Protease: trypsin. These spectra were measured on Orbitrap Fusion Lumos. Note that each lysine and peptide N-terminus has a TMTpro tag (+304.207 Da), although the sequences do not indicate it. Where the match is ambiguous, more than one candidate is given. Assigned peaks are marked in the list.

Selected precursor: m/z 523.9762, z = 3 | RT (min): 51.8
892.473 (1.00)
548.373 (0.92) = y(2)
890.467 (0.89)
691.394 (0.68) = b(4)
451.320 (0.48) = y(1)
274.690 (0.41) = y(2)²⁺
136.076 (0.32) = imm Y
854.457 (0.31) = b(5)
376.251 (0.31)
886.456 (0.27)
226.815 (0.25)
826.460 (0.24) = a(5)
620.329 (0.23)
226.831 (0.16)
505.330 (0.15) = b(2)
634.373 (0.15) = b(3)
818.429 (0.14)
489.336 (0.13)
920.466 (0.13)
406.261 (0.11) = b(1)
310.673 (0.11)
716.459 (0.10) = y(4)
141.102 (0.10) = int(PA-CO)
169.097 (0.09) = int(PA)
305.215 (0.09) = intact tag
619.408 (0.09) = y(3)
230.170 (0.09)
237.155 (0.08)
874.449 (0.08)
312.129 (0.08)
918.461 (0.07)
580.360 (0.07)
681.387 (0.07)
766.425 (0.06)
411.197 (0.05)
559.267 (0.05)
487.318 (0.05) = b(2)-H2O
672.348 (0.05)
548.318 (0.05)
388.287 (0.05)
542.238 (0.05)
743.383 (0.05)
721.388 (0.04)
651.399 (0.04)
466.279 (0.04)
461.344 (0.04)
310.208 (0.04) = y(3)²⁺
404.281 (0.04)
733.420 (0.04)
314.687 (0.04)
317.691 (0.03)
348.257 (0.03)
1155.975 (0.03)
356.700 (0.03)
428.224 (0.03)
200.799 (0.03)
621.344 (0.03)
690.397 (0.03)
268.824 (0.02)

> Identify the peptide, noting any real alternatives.
1. TVEGYPAPK: 0.99

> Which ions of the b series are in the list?
b1, b2, b3, b4 and b5.